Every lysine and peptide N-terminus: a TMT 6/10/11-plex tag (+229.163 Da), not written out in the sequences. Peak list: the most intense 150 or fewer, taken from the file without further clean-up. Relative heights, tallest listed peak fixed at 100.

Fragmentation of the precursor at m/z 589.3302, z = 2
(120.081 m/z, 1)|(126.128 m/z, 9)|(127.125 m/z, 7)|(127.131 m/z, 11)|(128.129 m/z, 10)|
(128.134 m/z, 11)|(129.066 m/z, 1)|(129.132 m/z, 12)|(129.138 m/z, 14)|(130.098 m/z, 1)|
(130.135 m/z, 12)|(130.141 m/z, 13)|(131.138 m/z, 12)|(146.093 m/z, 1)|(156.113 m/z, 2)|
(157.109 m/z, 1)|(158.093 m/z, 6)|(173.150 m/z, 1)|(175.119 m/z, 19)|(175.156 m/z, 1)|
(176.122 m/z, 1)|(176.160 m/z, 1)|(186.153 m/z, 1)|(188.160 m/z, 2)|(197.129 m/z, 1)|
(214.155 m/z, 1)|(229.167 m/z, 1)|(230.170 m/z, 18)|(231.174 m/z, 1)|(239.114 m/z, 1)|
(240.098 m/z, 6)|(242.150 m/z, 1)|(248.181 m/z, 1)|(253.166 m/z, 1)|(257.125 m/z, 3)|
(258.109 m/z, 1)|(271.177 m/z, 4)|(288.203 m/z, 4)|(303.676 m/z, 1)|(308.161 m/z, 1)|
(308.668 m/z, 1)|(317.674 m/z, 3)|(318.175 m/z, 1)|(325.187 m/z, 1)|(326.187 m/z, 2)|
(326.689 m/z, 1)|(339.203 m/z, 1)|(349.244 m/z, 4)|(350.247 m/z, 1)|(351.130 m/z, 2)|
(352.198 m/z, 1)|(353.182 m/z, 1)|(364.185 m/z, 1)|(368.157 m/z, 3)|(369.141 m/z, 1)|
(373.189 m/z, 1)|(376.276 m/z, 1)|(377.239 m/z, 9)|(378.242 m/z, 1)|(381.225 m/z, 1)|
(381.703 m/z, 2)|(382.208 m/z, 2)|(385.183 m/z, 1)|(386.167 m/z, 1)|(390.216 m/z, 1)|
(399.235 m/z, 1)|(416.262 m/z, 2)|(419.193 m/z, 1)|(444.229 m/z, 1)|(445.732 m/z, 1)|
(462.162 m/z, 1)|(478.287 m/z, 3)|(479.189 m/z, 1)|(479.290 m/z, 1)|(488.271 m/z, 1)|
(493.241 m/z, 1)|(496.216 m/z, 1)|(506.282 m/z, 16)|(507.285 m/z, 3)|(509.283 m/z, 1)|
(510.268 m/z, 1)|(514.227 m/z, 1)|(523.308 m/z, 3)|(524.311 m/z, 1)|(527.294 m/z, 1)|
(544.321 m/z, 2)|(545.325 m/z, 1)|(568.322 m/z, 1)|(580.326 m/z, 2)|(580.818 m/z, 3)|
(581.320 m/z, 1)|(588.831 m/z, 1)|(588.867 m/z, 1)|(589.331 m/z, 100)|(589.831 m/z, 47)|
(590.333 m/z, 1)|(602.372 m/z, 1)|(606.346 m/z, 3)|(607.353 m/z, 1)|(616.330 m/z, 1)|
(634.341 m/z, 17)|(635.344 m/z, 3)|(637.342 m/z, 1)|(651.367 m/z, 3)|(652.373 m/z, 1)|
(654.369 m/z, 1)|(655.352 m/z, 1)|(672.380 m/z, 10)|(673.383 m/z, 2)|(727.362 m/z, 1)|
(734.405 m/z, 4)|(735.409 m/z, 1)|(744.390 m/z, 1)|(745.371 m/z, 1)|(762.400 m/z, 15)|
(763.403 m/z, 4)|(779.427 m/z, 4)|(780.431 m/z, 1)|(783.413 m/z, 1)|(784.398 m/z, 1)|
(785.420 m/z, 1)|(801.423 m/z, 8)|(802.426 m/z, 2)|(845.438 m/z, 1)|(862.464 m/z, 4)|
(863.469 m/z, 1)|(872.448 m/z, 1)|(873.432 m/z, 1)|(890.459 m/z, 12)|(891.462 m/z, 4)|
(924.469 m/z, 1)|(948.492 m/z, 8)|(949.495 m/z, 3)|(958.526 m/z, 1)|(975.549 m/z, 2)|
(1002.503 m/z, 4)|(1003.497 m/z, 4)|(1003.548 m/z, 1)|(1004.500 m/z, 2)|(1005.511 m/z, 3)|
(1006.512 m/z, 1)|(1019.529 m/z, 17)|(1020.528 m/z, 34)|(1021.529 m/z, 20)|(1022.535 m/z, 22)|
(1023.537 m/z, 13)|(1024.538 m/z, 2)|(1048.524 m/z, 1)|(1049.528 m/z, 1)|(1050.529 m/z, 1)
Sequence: FEQQQLR 99%
Calculated monoisotopic mass: 1176.6454 Da | Bonds covered: 6 of 6 | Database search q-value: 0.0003 | From protein: Cytochrome c oxidase assembly protein COX20, mitochondrial (l(3)87Df, Q9VG00) | Residues: 81-87 | Organism: Drosophila melanogaster | Observed mass: 1176.646 Da
Explained peaks: 120.081 = F immonium, 126.128 = tag reporter, 127.125 = tag reporter, 127.131 = tag reporter, 128.129 = tag reporter, 128.134 = tag reporter, 129.132 = tag reporter, 129.138 = tag reporter, 130.135 = tag reporter, 130.141 = tag reporter, 131.138 = tag reporter, 157.109 = y1-H2O, 158.093 = y1-NH3, 175.119 = y1, 176.122 = y1 13C, 214.155 = int. QL-CO, 230.170 = whole tag, 231.174 = whole tag 13C, 240.098 = int. EQ-H2O, 242.150 = int. QL, 257.125 = int. QQ, 258.109 = int. EQ, 271.177 = y2-NH3, 288.203 = y2, 349.244 = a1, 350.247 = a1 13C, 368.157 = int. EQQ-H2O, 377.239 = b1, 378.242 = b1 13C, 385.183 = int. QQQ, 386.167 = int. EQQ, 399.235 = y3-NH3, 416.262 = y3, 478.287 = a2, 479.290 = a2 13C, 488.271 = b2-H2O, 506.282 = b2, 507.285 = b2 13C, 514.227 = int. EQQQ, 527.294 = y4-NH3, 544.321 = y4, 545.325 = y4 13C, 580.326 = p-H2O^2+, 580.818 = p-NH3^2+, 581.320 = p-NH3^2+ 13C, 589.331 = p^2+, 589.831 = p^2+ 13C, 590.333 = p^2+ 13C2, 606.346 = a3, 607.353 = a3 13C, 616.330 = b3-H2O, 634.341 = b3, 635.344 = b3 13C, 655.352 = y5-NH3, 672.380 = y5, 673.383 = y5 13C, 734.405 = a4, 735.409 = a4 13C, 744.390 = b4-H2O, 745.371 = b4-NH3, 762.400 = b4, 763.403 = b4 13C, 783.413 = y6-H2O, 784.398 = y6-NH3, 801.423 = y6, 802.426 = y6 13C, 862.464 = a5, 863.469 = a5 13C, 872.448 = b5-H2O, 873.432 = b5-NH3, 890.459 = b5, 891.462 = b5 13C, 975.549 = a6, 1003.548 = b6

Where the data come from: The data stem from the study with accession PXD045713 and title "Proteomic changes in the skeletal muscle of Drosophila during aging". In terms of species, the sample is from Drosophila melanogaster. The protein sample was treated with trypsin for digestion. Spectra from Orbitrap Fusion, fragmentation method HCD.